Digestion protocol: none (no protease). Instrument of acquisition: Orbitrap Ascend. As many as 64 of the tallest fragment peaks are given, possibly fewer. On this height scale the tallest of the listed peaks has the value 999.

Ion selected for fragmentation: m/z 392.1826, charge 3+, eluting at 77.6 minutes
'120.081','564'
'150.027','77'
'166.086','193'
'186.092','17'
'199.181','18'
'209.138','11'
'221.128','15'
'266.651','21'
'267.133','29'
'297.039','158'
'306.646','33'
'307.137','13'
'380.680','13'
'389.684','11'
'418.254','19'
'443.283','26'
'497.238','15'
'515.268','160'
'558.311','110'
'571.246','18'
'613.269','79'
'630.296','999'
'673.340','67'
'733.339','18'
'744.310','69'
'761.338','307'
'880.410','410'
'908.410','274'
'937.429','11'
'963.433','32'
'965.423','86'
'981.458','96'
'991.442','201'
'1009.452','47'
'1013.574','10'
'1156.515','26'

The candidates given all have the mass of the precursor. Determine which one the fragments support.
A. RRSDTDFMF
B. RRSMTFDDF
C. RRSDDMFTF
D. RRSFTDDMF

Option C: RRSDDMFTF. Matched b and y ions: 3 for A, 2 for B, 7 for C and 2 for D.

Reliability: firm, 99%
Peak annotations: 166.086 y1, 267.133 y2, 515.268 b4, 630.296 b5, 761.338 b6, 908.410 b7, 1009.452 b8, 613.269 b5-NH3, 306.646 b5-H2O++, 307.137 b5-NH3++, 744.310 b6-NH3, 991.442 b8-H2O, 733.339 a6, 880.410 a7, 981.458 a8, 120.081 Imm-F